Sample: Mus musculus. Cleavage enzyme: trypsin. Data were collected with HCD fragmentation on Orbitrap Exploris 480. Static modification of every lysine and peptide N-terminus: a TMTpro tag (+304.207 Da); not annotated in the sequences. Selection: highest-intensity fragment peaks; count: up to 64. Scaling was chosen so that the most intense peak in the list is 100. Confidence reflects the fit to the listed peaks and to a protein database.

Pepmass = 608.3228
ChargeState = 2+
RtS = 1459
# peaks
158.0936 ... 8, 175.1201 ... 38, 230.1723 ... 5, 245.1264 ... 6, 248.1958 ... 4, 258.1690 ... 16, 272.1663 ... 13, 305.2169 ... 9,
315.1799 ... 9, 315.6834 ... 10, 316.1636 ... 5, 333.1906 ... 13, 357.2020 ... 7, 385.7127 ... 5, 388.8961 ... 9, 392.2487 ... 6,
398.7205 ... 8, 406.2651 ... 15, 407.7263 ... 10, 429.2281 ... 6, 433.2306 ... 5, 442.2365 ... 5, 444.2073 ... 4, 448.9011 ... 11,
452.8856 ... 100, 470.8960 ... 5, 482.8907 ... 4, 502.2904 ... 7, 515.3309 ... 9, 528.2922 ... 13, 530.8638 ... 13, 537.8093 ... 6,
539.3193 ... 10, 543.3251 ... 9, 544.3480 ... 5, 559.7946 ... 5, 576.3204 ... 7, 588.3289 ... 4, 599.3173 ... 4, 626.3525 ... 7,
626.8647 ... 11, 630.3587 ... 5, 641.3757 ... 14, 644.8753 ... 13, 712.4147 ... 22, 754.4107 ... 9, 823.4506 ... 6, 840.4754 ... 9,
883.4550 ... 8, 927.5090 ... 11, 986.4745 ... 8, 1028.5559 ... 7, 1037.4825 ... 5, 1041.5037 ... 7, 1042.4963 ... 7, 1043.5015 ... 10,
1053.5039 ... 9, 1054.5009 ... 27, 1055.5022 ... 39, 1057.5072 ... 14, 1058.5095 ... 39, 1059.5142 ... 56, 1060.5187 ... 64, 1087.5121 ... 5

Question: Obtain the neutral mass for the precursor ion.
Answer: It comes to 1214.631 Da, via (m/z − 1.00728) × 2.

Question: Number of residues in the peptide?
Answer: Residue count: 8.

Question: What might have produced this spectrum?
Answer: SFSQEASR
Conf.: near certain, 99%

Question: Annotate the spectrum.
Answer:
m/z 175.1201: y1
m/z 333.1906: y3
m/z 539.3193: b2
m/z 305.2169: cleaved tag
m/z 315.1799: y3-H2O
m/z 754.4107: b4
m/z 158.0936: y1-NH3
m/z 883.4550: b5
m/z 626.3525: b3
m/z 392.2487: b1
m/z 245.1264: y2-NH3
m/z 316.1636: y3-NH3
m/z 599.3173: prec-H2O^2

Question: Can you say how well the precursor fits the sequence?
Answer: +7.8 ppm, based on a calculated m/z of 608.3181.

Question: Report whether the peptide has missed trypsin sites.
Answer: Zero.